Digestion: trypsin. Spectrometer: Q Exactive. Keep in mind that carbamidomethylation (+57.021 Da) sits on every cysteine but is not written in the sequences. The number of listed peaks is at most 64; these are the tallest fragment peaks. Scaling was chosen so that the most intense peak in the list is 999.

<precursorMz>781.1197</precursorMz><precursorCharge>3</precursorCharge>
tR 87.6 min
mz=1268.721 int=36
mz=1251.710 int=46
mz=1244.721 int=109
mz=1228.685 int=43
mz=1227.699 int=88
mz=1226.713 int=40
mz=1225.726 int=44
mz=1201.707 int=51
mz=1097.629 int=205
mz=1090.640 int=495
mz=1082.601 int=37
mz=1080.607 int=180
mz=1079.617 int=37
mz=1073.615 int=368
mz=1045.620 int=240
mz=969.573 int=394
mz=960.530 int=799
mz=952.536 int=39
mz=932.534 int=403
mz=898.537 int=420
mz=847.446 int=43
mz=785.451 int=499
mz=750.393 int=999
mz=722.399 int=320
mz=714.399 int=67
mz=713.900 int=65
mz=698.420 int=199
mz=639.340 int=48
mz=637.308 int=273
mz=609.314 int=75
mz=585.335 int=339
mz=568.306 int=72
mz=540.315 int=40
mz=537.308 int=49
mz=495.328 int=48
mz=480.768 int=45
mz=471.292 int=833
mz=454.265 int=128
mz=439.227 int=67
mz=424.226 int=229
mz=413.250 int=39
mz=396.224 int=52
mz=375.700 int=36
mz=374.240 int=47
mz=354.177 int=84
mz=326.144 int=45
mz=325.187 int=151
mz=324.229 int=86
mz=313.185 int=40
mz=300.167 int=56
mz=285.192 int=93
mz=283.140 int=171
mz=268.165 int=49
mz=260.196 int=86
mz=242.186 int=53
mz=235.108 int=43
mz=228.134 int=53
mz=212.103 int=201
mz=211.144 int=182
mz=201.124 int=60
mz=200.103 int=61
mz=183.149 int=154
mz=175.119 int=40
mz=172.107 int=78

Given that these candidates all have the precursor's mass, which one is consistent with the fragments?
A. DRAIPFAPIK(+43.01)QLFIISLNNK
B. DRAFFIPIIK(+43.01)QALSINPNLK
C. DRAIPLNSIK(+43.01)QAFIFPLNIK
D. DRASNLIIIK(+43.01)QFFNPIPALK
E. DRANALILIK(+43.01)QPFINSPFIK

The answer is B, DRAFFIPIIK(+43.01)QALSINPNLK.

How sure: strong, 90%
Explained peaks:
b6 750.393
y4 471.292
b8 960.530
y7 785.451
y8 898.537
a8 932.534
y9 969.573
b9 1073.615
y5 585.335
b12^2+ 722.399
b5 637.308
a9 1045.620
b7^2+ 424.226
y10 1097.629
internal-NP 212.103
y6 698.420
internal-IP 211.144
y10-NH3 1080.607
internal-IP-CO 183.149
internal-INP 325.187
y4-NH3 454.265
b10 1244.721
internal-IK(+43.01) 285.192
b10-NH3 1227.699
internal-IPI 324.229
y2 260.196
internal-QA-CO 172.107
a5 609.314
y5-NH3 568.306
b12-NH3^2+ 13C 714.399
internal-INPN 439.227
b12-NH3^2+ 713.900
internal-QA 200.103
internal-LS 201.124
internal-K(+43.01)Q 300.167
internal-IN 228.134
y2-H2O 242.186
b9^2+ 537.308
internal-PIIK(+43.01) 495.328
y3 374.240
y11-NH3 1251.710
b8^2+ 480.768
b3-NH3 326.144
b7 847.446
internal-QAL 313.185
y10-H2O^2+ 540.315
b10-H2O 1226.713
internal-IK(+43.01)Q 413.250
y9-NH3 952.536
y10-H2O 1079.617
y11 1268.721
b6^2+ 375.700